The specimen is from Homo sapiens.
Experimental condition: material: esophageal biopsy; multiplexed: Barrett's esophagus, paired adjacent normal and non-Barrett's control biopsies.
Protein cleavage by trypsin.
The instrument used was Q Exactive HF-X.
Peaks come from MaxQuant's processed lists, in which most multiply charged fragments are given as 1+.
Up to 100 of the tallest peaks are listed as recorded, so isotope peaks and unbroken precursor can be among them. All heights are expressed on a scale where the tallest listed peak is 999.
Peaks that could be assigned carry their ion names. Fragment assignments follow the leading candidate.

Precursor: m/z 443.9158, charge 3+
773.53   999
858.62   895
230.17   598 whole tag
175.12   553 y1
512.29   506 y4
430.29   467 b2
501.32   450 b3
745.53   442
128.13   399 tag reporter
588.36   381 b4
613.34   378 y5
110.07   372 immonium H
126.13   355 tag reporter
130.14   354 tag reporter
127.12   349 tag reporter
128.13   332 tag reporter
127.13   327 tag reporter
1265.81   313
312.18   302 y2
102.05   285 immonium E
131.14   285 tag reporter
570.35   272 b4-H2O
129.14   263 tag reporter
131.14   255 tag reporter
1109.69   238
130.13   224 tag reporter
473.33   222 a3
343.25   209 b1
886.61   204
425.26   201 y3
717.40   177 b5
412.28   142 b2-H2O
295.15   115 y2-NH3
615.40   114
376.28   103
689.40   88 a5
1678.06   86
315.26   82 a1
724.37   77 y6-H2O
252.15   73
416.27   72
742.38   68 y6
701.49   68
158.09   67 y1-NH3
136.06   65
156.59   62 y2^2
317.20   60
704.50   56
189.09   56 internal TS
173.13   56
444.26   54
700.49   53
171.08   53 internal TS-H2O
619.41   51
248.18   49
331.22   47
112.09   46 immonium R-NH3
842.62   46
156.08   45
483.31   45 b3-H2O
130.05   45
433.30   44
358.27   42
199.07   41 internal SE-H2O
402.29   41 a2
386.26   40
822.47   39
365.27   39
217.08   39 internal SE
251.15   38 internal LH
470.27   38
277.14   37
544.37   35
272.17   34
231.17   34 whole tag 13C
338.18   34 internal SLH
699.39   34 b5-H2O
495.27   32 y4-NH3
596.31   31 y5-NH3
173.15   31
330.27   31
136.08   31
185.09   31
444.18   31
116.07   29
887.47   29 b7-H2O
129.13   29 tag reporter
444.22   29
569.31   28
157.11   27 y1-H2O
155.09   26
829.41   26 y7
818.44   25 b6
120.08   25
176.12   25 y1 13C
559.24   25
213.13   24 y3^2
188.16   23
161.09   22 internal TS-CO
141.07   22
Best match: [+229.1629]-LSASETSLHR
Assignment confidence: very strong
Modifications: a TMT 6/10/11-plex tag on the N-terminus
Calculated mass: 1328.7251 Da
Explained intensity: 67%
Neutral mass: 1328.726 Da